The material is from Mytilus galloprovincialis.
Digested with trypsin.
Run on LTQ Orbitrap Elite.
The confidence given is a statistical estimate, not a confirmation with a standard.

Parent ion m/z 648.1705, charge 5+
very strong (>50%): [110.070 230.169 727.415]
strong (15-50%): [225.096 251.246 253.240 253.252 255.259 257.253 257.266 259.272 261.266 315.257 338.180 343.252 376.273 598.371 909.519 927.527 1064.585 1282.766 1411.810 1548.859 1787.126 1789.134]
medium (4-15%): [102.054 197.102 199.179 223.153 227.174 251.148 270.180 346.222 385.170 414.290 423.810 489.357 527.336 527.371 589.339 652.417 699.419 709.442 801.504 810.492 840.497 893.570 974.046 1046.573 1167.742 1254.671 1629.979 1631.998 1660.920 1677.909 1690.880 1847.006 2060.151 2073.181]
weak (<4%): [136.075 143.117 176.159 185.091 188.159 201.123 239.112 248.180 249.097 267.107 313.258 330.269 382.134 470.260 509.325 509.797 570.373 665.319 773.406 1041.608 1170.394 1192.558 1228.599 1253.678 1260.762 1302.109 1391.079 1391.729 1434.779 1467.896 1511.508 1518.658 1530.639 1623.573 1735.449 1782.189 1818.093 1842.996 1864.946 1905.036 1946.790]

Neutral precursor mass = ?
Using (m/z − 1.00728) × 5, the mass is 3235.816 Da.

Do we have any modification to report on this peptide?
Yes, it bears a TMT 6/10/11-plex tag on the N-terminus, a TMT 6/10/11-plex tag on K18 and a TMT 6/10/11-plex tag on K23.

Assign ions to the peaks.
376.273: y1 +K(+229.16); 489.357: y2 +I; 652.417: y3 +Y; 709.442: y4 +G; 810.492: y5 +T; 1167.742: y6 +K(+229.16); 1282.766: y7 +D; 1411.810: y8 +E; 1548.859: y9 +H; 1677.909: y10 +E; 974.046: y13++ +VGL; 2060.151: y14 +I; 343.252: b1 +(+229.16)-I; 527.336: b3 +PS; 598.371: b4 +A; 727.415: b5 +E; 840.497: b6 +L; 927.527: b7 +S; 1064.585: b8 +H; 589.339: b9++ +L; 509.325: b3-H2O; 909.519: b7-H2O; 1046.573: b8-H2O; 315.257: a1; 570.373: a4; 699.419: a5; 185.091: int PS; 197.102: int SH-CO; 199.179: int LI-CO; 201.123: int LS; 223.153: int HL-CO; 225.096: int SH; 227.174: int LI; 239.112: int EH-CO; 249.097: int EH-H2O; 251.148: int HL; 267.107: int EH; 270.180: int IVG; 338.180: int LSH; 382.134: int HED; 385.170: int PSAE; 102.054: imm E; 110.070: imm H; 136.075: imm Y; 230.169: tag ion

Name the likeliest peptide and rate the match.
(+229.16)-IPSAELSHLIVGLEHEDK(+229.16)TGYIK(+229.16)
Confidence: very high
Other contenders: none found

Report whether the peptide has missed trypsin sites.
Cleavage was missed after K18, for a total of 1.

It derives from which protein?
Vitellogenin domain-containing protein (MGAL_10B068583, A0A8B6DJL7), residues 1759 to 1781.

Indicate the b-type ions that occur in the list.
b1, b3, b4, b5, b6, b7, b8 and b9.

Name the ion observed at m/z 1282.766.
At m/z 1282.766 the ion is y7, which denotes the last 7 residues (DKTGYIK), charge 1+.